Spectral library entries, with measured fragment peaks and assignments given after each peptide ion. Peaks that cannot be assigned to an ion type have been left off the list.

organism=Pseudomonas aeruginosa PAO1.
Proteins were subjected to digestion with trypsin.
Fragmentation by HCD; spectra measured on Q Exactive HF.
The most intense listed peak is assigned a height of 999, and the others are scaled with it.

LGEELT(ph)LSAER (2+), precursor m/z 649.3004
143.118 248 a2
171.113 541 b2
175.119 810 y1
300.155 413 b3
316.114 280 internal-GEE
375.198 199 y3
429.197 440 b4
462.230 999 y4
543.774 415 y10-H3PO4++
575.315 417 y5
658.352 955 y6-H3PO4
756.324 265 y6
771.435 820 y7-H3PO4
869.414 204 y7
900.478 516 y8-H3PO4
1086.550 387 y10-H3PO4
1184.523 283 y10
Reliability: very strong

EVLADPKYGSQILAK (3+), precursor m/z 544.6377
129.102 404 y1-H2O
130.086 98 y1-NH3
136.075 124 immonium Y
147.113 234 y1
201.123 404 a2
211.107 71 b2-H2O
218.150 98 y2
229.118 142 b2
300.155 139 internal-LAD
324.192 181 b3-H2O
331.232 50 y3
389.216 48 internal-PKY
495.785 95 y9-NH3++
504.293 70 y9++
552.823 999 y10++
610.336 101 y11++
645.855 253 y12++
702.397 298 y13++
716.428 119 y7
879.492 351 y8
1104.635 46 y10
Reliability: very strong

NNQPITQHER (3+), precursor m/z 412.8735
110.071 89 immonium H
175.119 300 y1
183.149 386 internal-PI-CO
211.144 113 internal-PI
212.067 285 b2-NH3
221.114 49 y3++
229.093 199 b2
243.108 54 internal-NQ
304.162 106 y2
335.666 257 y5++
340.126 84 b3-NH3
357.151 56 b3
392.209 197 y6++
407.199 49 precursor-NH3+++
407.532 57 precursor-NH3+++ iso1
431.730 89 y7-H2O++
440.735 999 y7++
495.758 341 y8-H2O++
496.252 530 y8-NH3++
569.279 150 y4
670.326 656 y5
783.408 183 y6
880.462 133 y7
Reliability: very strong

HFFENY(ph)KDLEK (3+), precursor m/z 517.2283
110.071 999 immonium H
120.081 260 immonium F
129.102 728 y1-H2O
130.086 422 y1-NH3
136.075 113 immonium Y
147.113 570 y1
201.123 131 internal-DL-CO
216.042 245 immonium Y(ph)
229.118 53 internal-DL
257.139 214 a2
267.149 108 internal-FF-CO
276.155 108 y2
285.134 380 b2
295.144 47 internal-FF
389.239 175 y3
414.193 81 b3-H2O
432.202 140 b3
438.198 108 y6++
484.571 52 precursor-H3PO4+++
486.256 43 y4-H2O
495.222 86 y7++
504.266 178 y4
511.224 95 precursor-H2O+++
511.557 130 precursor-NH3+++
550.738 42 y8-H2O++
561.246 168 b4
572.218 47 b8-H2O++
572.716 49 b8-H2O++ iso1
581.223 393 b8++
632.361 99 y5
633.276 252 y9++
637.762 80 b9++
638.267 103 b9++ iso1
675.287 144 b5
702.286 107 b10++
706.810 337 y10++
875.390 71 y6
918.314 120 b6
989.437 94 y7
Reliability: very strong